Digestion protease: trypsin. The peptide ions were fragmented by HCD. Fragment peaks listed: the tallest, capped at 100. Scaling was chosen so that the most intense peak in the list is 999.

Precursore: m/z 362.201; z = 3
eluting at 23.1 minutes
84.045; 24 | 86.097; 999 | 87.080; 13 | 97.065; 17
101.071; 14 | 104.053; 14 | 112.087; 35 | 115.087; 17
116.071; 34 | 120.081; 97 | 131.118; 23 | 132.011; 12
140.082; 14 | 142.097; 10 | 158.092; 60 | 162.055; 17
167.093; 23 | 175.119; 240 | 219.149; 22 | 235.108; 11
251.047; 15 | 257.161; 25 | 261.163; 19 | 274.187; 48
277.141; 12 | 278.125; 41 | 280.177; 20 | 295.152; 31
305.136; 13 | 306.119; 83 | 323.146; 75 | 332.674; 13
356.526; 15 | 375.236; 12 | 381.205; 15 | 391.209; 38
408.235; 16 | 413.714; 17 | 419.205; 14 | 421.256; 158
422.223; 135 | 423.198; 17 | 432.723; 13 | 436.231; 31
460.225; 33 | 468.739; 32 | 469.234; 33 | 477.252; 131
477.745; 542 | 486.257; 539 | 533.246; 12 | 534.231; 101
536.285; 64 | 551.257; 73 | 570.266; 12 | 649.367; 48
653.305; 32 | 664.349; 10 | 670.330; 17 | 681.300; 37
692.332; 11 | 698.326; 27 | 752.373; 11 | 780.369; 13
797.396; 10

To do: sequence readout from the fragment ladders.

A neutral mass of 1083.581 Da follows from the precursor at m/z 362.201 with charge 3+.

y series | from C-terminus | start H2O + H+ (19.018):
y1 175.119: +156.101 = R
y2 274.187: +99.068 = V
y3 421.256: +147.069 = F
y4 536.285: +115.029 = D
y5 649.367: +113.082 = L/I
Mass difference, last y ion to MH+: 435.22 = an unresolved gap

From these steps alone: (435.22 Da)LDFVR. I and L are not distinguished.

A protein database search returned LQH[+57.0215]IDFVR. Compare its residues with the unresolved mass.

435.22 Da is LQH[+57.0215], whose residues add up to 435.223.
Whole peptide: calculated 1083.583 Da, measured 1083.581.

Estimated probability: 0.90
Matched peaks: [(84.045, "Q-NH3 immonium"), (86.097, "L/I immonium"), (101.071, "Q immonium"), (112.087, "R-NH3 immonium"), (120.081, "F immonium"), (158.092, "y1-NH3"), (175.119, "y1"), (257.161, "y2-NH3"), (274.187, "y2"), (295.152, "int(QH[+57.0215]-CO)"), (323.146, "int(QH[+57.0215])"), (332.674, "b5^2+"), (356.526, "precursor-NH3^3+"), (408.235, "a3"), (413.714, "y6-NH3^2+"), (419.205, "b3-NH3"), (421.256, "y3"), (422.223, "y6^2+"), (423.198, "int(H[+57.0215]ID)"), (436.231, "b3"), (477.252, "y7-H2O^2+"), (477.745, "y7-NH3^2+"), (486.257, "y7^2+"), (536.285, "y4"), (551.257, "int(QH[+57.0215]ID)"), (570.266, "int(H[+57.0215]IDF)"), (649.367, "y5")]